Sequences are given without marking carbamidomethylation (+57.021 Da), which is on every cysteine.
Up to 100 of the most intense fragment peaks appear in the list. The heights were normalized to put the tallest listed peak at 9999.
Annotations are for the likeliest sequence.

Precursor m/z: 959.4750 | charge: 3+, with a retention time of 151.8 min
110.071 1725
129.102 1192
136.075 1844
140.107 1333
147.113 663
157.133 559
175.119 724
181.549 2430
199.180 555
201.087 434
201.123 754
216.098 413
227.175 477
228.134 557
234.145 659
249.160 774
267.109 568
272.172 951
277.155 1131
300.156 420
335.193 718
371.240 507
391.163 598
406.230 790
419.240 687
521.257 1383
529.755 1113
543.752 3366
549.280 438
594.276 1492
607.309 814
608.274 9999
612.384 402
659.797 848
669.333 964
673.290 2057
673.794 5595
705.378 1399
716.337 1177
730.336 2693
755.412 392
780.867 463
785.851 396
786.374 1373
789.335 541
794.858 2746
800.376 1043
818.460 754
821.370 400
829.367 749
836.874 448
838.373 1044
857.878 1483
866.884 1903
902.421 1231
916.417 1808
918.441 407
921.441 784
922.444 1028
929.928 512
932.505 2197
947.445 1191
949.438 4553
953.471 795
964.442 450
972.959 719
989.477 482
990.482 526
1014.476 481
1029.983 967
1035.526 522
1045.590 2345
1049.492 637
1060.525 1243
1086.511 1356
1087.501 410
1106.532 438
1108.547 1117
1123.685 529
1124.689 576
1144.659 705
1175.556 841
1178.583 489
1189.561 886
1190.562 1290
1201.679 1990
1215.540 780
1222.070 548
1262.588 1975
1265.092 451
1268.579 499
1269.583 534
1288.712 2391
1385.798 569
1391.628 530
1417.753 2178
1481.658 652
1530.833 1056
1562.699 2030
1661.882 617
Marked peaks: {"y1 +K": 147.113, "y2 +S": 234.145, "y3 +T": 335.193, "y4 +A": 406.230, "y5 +D": 521.257, "y6 +K(prop)": 705.378, "y7 +L": 818.460, "y8 +N": 932.505, "y9 +I": 1045.590, "y10 +V": 1144.659, "y11 +G": 1201.679, "y12 +S": 1288.712, "y13 +E": 1417.753, "y14 +I": 1530.833, "y15 +M": 1661.882, "b6": 673.290, "b7 +L": 786.374, "b8 +Y": 949.438, "b9++ +H": 543.752, "b10 +E": 1215.540, "b10++": 608.274, "b11++ +M": 673.794, "b12++ +I": 730.336, "b13++ +E": 794.858, "b14++ +S": 838.373, "b15++ +G": 866.884, "b16++ +V": 916.417, "b17++ +I": 972.959, "b18++ +N": 1029.983, "b20++ +LK(prop)": 1178.583, "y1-H2O": 129.102, "b13-H2O++": 785.851, "b14-H2O++": 829.367, "b15-H2O++": 857.878, "b17-NH3++": 964.442, "a8": 921.441, "precursor-H2O+++": 953.471, "internal-IN": 228.134, "internal-LY-CO": 249.160, "internal-HE": 267.109, "internal-LY": 277.155, "internal-K(prop)D": 300.156, "immonium H": 110.071, "immonium Y": 136.075}
Peptide call: TREGNDLYHEMIESGVINLK(prop)DATSK - good, 90%
Elemental formula: C122H198N34O44S
Theoretical neutral mass: 2875.4022 Da
Precursor error: +0.3 ppm
Matched intensity: 62%
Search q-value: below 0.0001
Source protein: ATP synthase F(1) complex subunit beta, mitochondrial (ATP5F1B, P06576)
Taxon: Homo sapiens
Measured neutral mass: 2875.403 Da
Order not fixed by the main ion series: T1-D6

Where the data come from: The study covers Escherichia coli and Homo sapiens. Conditions of this sample: strain: A549; material: cells; treatment: no fixation; dose: 1 mM labeling reagent; time: 30 min labeling; medium: Ham's F-12K with 10% FBS. Enzymatic digestion was performed using trypsin. Peptides were fragmented with HCD and the spectra were recorded on Orbitrap Eclipse.